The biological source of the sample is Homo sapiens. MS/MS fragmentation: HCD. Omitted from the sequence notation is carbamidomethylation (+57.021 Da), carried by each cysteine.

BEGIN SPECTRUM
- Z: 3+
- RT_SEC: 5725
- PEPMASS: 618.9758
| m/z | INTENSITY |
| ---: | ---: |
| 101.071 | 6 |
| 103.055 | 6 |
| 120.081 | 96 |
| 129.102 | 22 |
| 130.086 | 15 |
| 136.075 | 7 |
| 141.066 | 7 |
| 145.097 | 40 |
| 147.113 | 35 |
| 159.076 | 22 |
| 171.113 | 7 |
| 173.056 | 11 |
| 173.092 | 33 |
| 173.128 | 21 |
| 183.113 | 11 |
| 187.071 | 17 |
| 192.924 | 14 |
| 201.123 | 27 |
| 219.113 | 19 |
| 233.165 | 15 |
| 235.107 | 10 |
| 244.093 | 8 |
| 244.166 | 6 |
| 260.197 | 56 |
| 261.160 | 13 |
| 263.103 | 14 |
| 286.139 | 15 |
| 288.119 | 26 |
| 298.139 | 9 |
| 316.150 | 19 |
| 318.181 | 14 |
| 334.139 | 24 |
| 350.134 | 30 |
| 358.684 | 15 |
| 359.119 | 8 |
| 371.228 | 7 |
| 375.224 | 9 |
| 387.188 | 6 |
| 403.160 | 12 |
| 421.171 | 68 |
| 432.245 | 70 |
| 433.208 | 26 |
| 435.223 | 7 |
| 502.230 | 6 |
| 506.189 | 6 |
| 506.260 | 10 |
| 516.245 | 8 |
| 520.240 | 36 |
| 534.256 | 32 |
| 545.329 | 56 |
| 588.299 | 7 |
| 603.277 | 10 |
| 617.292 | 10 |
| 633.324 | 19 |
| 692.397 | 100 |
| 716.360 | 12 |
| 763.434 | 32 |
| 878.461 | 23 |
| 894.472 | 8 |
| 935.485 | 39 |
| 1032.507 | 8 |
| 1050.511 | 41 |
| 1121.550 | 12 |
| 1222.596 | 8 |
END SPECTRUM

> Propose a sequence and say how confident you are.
{"ISDFAVTADGN[+0.9840]AFIGDIK": "99%"}

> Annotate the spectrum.
y6: 692.397
F immonium: 120.081
y4: 432.245
int(SDFA): 421.171
y5: 545.329
y2: 260.197
y10: 1050.511
int(TA-CO): 145.097
y9: 935.485
y1: 147.113
int(TA): 173.092
b5: 534.256
y7: 763.434
int(SDF): 350.134
b2: 201.123
int(DFAV): 433.208
int(TAD): 288.119
int(DFA): 334.139
y8: 878.461
int(AD-CO): 159.076
y1-H2O: 129.102
a2: 173.128
b6: 633.324
b3: 316.150
int(FA): 219.113
int(AD): 187.071
int(IGD): 286.139
int(FI-CO): 233.165
y1-NH3: 130.086
int(DF): 263.103
int(FAV): 318.181
int(FI): 261.160
b7-H2O: 716.360
y11: 1121.550
int(DG): 173.056
b2-H2O: 183.113
int(DF-CO): 235.107
a5: 506.260
b3-H2O: 298.139
y3: 375.224
y12: 1222.596
int(ADG): 244.093
y10-H2O: 1032.507
b5-H2O: 516.245
int(ADGN[+0.9840]): 359.119
int(AV): 171.113
int(VTAD): 387.188

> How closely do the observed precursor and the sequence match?
Referenced to the computed m/z of 618.9755, the error is +0.5 ppm.

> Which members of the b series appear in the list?
b2, b3, b5 and b6.

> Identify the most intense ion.
m/z 692.397 is labelled y6, which refers to the last 6 residues (FIGDIK), charge 1+.